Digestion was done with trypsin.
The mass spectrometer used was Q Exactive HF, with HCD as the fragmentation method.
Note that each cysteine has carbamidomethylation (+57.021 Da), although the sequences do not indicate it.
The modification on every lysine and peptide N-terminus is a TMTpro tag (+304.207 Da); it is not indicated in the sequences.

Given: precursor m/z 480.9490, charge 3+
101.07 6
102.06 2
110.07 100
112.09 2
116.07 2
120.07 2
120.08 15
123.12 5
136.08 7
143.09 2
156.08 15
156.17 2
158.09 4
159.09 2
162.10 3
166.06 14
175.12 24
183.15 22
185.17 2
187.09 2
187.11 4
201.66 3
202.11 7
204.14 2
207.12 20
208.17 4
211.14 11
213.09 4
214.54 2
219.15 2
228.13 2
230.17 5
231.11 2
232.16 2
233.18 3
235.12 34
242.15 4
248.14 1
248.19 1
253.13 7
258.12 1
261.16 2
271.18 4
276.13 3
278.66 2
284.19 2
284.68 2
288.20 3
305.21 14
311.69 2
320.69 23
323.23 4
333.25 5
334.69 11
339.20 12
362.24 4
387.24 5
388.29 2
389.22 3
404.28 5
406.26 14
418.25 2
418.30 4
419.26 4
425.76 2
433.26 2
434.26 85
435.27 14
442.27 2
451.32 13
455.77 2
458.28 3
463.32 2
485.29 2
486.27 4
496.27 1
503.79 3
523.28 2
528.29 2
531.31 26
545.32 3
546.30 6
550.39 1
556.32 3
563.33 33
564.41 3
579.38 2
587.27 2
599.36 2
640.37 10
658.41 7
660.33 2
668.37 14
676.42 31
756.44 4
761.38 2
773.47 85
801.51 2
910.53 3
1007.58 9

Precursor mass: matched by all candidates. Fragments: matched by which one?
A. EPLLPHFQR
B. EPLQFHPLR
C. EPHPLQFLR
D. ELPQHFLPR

(C)
Matching the b and y ions to the spectrum gives 6 for A, 7 for B, 14 for C and 3 for D.

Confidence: near certain, 99%
Peak annotations: immonium H at 110.07; b1+ at 434.26; y6+ at 773.47; PH internal at 235.12; y4+ at 563.33; y5+ at 676.42; b2+ at 531.31; y1+ at 175.12; PL-CO internal at 183.15; PH-CO internal at 207.12; immonium F at 120.08; b3+ at 668.37; cleaved tag at 305.21; a1+ at 406.26; PLQ internal at 339.20; PL internal at 211.14; b3++ at 334.69; a3+ at 640.37; y8+ at 1007.58; immonium Q at 101.07; y4-NH3+ at 546.30; y6++ at 387.24; y2-NH3+ at 271.18; y6-NH3+ at 756.44; LQ internal at 242.15; PLQF internal at 486.27; y1-NH3+ at 158.09; y2+ at 288.20; y4-H2O+ at 545.32; b6++ at 503.79; y7+ at 910.53; LQF internal at 389.22; QF internal at 276.13; immonium R-NH3 at 112.09; y7++ at 455.77; y3-NH3+ at 418.25; PLQFL internal at 599.36; immonium E at 102.06; FL internal at 261.16; QF-CO internal at 248.14